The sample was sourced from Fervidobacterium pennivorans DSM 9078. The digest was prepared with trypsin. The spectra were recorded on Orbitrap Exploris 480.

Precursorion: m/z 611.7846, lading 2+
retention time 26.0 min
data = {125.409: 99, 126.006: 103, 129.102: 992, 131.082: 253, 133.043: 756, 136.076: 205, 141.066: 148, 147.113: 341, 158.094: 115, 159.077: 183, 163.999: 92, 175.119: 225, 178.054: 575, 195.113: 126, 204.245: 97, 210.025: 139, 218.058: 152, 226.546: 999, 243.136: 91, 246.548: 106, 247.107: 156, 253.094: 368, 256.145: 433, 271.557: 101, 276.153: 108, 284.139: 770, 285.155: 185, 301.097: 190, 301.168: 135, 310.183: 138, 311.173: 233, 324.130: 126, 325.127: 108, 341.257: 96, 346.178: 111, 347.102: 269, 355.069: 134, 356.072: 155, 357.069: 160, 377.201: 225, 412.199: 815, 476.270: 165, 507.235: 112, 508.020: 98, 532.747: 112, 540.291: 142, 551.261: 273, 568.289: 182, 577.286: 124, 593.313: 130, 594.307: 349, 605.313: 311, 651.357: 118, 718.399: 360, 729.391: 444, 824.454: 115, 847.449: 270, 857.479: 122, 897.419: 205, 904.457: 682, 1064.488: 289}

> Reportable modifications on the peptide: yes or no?
Yes, the peptide bears carbamidomethylation on C3.

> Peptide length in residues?
The peptide has 11 residues.

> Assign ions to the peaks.
y1 at 147.113; y2 at 276.153; y3 at 377.201; y4 at 476.270; y5 at 605.313; y6 at 718.399; y7 at 847.449; y8 at 904.457; y9 at 1064.488; y9++ at 532.747; b2 at 159.077; y1-H2O at 129.102; b2-H2O at 141.066; b3-H2O at 301.097; a2 at 131.082; C[Carbamidomethyl]GE internal at 347.102; imm. C(cam) at 133.043

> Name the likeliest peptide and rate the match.
GTC[Carbamidomethyl]GEIEVTEK
Conf.: very strong

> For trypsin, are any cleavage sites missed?
No missed sites.

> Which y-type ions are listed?
y1, y2, y3, y4, y5, y6, y7, y8 and y9.

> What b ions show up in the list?
b2.

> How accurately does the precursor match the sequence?
A theoretical m/z of 611.7846 puts the error at -0.1 ppm.